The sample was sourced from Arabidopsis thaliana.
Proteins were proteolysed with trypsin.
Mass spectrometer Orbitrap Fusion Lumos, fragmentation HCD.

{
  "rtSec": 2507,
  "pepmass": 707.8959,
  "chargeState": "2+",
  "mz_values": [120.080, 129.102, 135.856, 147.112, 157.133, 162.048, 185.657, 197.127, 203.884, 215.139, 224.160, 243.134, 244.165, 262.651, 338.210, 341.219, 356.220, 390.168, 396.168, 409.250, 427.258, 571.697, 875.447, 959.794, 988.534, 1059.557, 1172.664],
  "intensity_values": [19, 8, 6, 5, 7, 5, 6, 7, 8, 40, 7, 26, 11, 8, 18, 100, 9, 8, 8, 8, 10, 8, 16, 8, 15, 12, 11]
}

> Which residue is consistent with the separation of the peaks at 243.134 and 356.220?
Subtraction gives 113.086, which matches the residue mass of leucine or isoleucine (L/I) (113.084).

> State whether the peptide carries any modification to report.
No reportable modification.

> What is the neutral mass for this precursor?
M = (m/z − 1.00728) × 2 = 1413.777 Da.

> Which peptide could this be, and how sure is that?
- EILAIEYEIPPK 99%

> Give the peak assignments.
mz,ion
129.10,y1-18
147.11,y1
215.14,a2
243.13,b2
244.17,y2
338.21,b3-18
341.22,y3
356.22,b3
409.25,b4-18
427.26,b4
875.45,y7
988.53,y8
1059.56,y9
1172.66,y10

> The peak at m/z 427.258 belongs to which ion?
m/z 427.258 is b4: the first 4 residues (EILA), charge 1+.

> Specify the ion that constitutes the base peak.
m/z 341.219 represents y3, namely the last 3 residues (PPK), charge 1+.